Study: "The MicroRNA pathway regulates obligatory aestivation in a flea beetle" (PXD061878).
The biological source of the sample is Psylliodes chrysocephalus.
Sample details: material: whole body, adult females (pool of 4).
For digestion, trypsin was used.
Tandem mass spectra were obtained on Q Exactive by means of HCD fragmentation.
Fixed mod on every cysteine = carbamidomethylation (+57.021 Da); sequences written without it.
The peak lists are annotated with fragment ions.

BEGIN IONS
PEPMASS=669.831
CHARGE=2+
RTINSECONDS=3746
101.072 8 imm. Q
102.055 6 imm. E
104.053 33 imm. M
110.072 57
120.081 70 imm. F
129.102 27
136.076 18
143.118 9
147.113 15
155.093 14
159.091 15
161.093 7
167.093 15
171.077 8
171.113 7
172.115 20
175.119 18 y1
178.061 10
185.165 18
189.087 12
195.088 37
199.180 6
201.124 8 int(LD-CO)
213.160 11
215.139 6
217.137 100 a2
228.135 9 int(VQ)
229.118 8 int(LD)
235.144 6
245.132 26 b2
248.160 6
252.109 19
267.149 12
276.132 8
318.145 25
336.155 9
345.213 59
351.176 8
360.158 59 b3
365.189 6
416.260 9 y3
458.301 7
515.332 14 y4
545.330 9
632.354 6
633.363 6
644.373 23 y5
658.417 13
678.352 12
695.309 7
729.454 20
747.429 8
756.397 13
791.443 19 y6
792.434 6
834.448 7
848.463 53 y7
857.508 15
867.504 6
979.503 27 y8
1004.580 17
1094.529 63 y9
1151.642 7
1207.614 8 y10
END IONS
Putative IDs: {"MLDMGFEVQIR": "confident, 99%"}
Formula: C58H95N15O17S2
Share of listed intensity explained: 47%
Cleavages seen: 9 of 10
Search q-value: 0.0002
Source protein: RNA helicase (PSYICH_LOCUS380, A0A9P0CH53)
Precursor neutral mass: 1337.647 Da
Order taken from the database: Q9-I10
Likely also present: TSFFQALSIPTK (2+, m/z 670.37): y1 (147.11) | b2 (189.09) | y2 (248.16) | b3 (336.16) | y3 (345.21) | y4 (458.30) | y5 (545.33) | y6 (658.42) | y7 (729.45) | y8 (857.51) | y9 (1004.58) | y10 (1151.64)